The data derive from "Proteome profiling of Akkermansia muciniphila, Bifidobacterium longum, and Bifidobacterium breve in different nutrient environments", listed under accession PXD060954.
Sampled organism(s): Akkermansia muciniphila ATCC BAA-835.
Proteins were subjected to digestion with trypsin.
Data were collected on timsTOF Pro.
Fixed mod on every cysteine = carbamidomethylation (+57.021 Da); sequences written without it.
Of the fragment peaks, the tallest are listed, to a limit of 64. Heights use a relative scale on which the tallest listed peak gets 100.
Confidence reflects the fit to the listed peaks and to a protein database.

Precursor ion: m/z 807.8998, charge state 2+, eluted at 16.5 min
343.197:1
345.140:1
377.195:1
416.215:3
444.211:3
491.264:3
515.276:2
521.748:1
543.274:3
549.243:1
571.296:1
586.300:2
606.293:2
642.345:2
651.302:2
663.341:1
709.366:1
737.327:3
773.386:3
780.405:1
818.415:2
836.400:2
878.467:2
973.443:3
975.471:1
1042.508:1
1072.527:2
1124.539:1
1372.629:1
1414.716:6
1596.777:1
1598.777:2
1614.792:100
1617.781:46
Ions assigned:
y4	491.264
y5	606.293
y6	737.327
y7	836.400
y9	1072.527
y10++	586.300
y13	1414.716
b4	345.140
b5	444.211
b6	543.274
b7	642.345
b9	878.467
b11	1124.539
a5	416.215
precursor	1614.792
Candidates, best first:
1. AESGVVVHVMDACLK	confident
Mods: only the fixed ones
Molecular formula: C68H115N19O22S2
Mass error: -3.4 ppm
Backbone bonds with an ion: 9 of 14
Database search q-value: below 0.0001
Protein: Biopolymer transport protein ExbD/TolR (Amuc_1239, B2URH9)
Residues: 108-122
Order not fixed by the main ion series: A1-E2, S3-G4, A12-K15